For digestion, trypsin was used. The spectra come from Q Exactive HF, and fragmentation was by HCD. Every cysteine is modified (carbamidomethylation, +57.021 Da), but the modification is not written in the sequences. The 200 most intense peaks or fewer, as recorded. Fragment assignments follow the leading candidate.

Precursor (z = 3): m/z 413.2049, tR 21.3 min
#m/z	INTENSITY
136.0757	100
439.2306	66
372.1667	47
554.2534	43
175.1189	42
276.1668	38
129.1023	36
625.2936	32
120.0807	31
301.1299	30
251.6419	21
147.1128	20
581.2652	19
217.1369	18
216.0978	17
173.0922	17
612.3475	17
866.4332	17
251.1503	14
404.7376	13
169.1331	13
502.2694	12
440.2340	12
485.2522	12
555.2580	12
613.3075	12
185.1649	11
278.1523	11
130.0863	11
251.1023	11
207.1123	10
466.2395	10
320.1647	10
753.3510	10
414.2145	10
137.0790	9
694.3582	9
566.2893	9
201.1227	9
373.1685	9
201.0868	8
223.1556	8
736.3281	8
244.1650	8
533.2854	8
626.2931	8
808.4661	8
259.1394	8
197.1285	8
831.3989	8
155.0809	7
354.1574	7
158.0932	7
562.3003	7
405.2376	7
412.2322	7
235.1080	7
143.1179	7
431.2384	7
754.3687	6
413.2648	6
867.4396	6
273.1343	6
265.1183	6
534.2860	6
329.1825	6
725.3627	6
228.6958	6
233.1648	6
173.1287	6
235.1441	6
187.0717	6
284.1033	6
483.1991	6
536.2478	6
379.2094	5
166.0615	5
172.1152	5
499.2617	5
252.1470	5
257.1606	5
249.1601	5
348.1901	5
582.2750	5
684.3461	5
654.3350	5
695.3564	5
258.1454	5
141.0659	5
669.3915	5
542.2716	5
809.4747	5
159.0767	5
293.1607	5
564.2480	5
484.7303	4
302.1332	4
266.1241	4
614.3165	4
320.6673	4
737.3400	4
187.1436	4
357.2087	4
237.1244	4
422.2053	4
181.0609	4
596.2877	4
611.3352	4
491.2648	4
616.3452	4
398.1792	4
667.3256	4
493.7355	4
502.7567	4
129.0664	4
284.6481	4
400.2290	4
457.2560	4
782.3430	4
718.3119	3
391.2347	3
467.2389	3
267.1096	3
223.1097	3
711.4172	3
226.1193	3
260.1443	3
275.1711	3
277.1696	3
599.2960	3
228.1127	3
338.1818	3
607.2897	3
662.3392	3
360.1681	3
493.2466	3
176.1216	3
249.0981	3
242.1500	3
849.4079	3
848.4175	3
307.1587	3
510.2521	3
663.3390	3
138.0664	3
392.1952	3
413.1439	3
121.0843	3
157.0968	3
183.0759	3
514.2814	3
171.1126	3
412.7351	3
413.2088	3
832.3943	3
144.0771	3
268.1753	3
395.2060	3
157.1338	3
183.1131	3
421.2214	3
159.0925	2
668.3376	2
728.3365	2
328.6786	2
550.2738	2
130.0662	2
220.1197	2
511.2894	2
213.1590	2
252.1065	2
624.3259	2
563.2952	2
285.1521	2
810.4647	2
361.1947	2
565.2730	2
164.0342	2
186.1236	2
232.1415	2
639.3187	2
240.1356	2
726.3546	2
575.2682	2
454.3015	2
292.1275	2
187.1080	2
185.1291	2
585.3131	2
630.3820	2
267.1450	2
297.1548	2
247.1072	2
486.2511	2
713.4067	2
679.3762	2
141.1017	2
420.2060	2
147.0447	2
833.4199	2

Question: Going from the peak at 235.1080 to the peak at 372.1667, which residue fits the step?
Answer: Subtraction gives 137.0587, which matches the residue mass of histidine (H) (137.0589).

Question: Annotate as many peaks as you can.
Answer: 175.1189 [y1 +R], 276.1668 [y2 +T], 439.2306 [y3 +Y], 220.1197 [y3 2+], 554.2534 [y4 +D], 625.2936 [y5 +A], 753.3510 [y6 +Q], 866.4332 [y7 +L], 235.1080 [b2 +AY], 372.1667 [b3 +H], 485.2522 [b4 +L], 613.3075 [b5 +Q], 307.1587 [b5 2+], 684.3461 [b6 +A], 158.0932 [y1-NH3], 259.1394 [y2-NH3], 421.2214 [y3-H2O], 422.2053 [y3-NH3], 536.2478 [y4-H2O], 607.2897 [y5-H2O], 736.3281 [y6-NH3], 848.4175 [y7-H2O], 849.4079 [y7-NH3], 493.2466 [y8-H2O 2+], 493.7355 [y8-NH3 2+], 575.2682 [y9-NH3 2+], 354.1574 [b3-H2O], 596.2877 [b5-NH3], 667.3256 [b6-NH3], 782.3430 [b7-NH3], 207.1123 [a2], 457.2560 [a4], 585.3131 [a5], 159.0767 [AD-CO internal], 187.0717 [AD internal], 223.1556 [HL-CO internal], 237.1244 [YT-CO internal], 242.1500 [LQ internal], 247.1072 [YT-H2O internal], 251.1503 [HL internal], 265.1183 [YT internal], 273.1343 [YH-CO internal], 301.1299 [YH internal], 379.2094 [HLQ internal], 414.2145 [YHL internal], 542.2716 [YHLQ internal], 136.0757 [immonium Y], 137.0790 [immonium Y isotope], 176.1216 [y1 isotope], 260.1443 [y2-NH3 isotope], 277.1696 [y2 isotope], 302.1332 [YH internal isotope], 373.1685 [b3 isotope], 440.2340 [y3 isotope], 486.2511 [b4 isotope], 555.2580 [y4 isotope], 614.3165 [b5 isotope], 626.2931 [y5 isotope], 867.4396 [y7 isotope]

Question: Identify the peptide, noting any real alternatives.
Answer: AYHLQADYTR (99%)

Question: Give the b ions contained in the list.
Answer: b2, b3, b4, b5 and b6.